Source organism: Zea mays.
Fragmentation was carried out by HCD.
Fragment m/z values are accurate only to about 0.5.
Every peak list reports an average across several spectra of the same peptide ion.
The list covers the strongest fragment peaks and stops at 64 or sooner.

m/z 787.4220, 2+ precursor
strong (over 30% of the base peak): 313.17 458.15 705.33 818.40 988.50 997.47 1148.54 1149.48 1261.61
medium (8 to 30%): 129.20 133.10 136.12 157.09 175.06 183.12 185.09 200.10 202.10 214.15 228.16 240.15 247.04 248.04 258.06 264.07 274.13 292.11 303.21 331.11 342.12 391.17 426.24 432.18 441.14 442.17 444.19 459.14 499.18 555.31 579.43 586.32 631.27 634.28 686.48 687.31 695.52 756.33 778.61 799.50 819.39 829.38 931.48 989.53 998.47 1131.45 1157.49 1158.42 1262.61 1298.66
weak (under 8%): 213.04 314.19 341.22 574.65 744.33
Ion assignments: 175.06 y1 +R; 303.21 y2 +K; 432.18 y3 +E; 634.28 y5 +SD; 705.33 y6 +A; 818.40 y7 +I; 931.48 y8 +I; 988.50 y9 +G; 1148.54 y10 +C(cam); 574.65 y10^2; 1261.61 y11 +I; 631.27 y11^2; 695.52 y12^2 +Q; 185.09 b2 +LA; 313.17 b3 +Q; 426.24 b4 +I; 586.32 b5 +C(cam); 756.33 b7 +GI; 157.09 a2 or y1-H2O; 778.61 precursor-H2O^2; 819.39 y7 13C; 989.53 y9 13C; 1149.48 y10 13C; 1262.61 y11 13C
Proposed peptide: LAQIC(cam)GIIASDEKR
Match probability: 99%
Chemical formula: C66H116N20O22S
Calculated monoisotopic mass: 1572.8294 Da
Residues the ladder does not order: L1-A2, S10-D11